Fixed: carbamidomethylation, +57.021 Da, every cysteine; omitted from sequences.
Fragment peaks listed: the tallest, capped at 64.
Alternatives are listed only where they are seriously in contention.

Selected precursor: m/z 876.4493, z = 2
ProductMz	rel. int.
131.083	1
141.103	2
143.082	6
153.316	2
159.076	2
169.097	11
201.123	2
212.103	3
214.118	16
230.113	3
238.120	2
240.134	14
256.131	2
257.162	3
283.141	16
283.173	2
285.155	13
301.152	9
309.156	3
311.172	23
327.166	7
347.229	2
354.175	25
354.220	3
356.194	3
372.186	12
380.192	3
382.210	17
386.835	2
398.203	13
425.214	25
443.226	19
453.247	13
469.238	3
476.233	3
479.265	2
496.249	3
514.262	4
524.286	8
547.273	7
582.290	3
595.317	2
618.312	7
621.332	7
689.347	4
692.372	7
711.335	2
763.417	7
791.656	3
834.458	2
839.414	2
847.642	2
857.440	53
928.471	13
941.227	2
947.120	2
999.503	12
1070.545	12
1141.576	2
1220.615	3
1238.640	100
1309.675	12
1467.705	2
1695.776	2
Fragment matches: 476.233 = y4; 547.273 = y5 +A; 618.312 = y6 +A; 689.347 = y7 +A; 857.440 = y9 +PA; 928.471 = y10 +A; 999.503 = y11 +A; 1070.545 = y12 +A; 1141.576 = y13 +A; 1238.640 = y14 +P; 1309.675 = y15 +A; 143.082 = b2 +AA; 214.118 = b3 +A; 285.155 = b4 +A; 372.186 = b5 +S; 443.226 = b6 +A; 514.262 = b7 +A; 839.414 = y9-H2O; 1220.615 = y14-H2O; 354.175 = b5-H2O; 425.214 = b6-H2O; 496.249 = b7-H2O; 257.162 = a4; 131.083 = internal-AS-CO; 141.103 = internal-AP-CO; 159.076 = internal-AS; 169.097 = internal-AP; 212.103 = internal-AAS-H2O; 230.113 = internal-AAS; 240.134 = internal-AAP; 301.152 = internal-AAAS; 311.172 = internal-AAPA; 327.166 = internal-SAAP; 382.210 = internal-PAAAA; 453.247 = internal-PAAAAA
Peptide: AAAASAAPAAAAPAAAAAEEK
Reliability: almost certain, 99%
Formula: C74H122N22O27
Error: -0.5 ppm
Explained intensity: 80%
Organism: Trichoplusia ni
Neutral mass: 1750.884 Da
Residues the ladder does not order: P13-A14, A18-K21

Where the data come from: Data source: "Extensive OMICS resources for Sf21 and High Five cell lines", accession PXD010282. Species listed for the study: Spodoptera frugiperda and Trichoplusia ni. Conditions of this sample: strain: High Five; material: cells; extract: tryptic peptides, high pH reversed-phase prefractionated; method: MaxQuant Andromeda peak list, HCD FTMS. Protease: trypsin. The peak lists were processed by MaxQuant, which moves fragments of known charge to their 1+ m/z.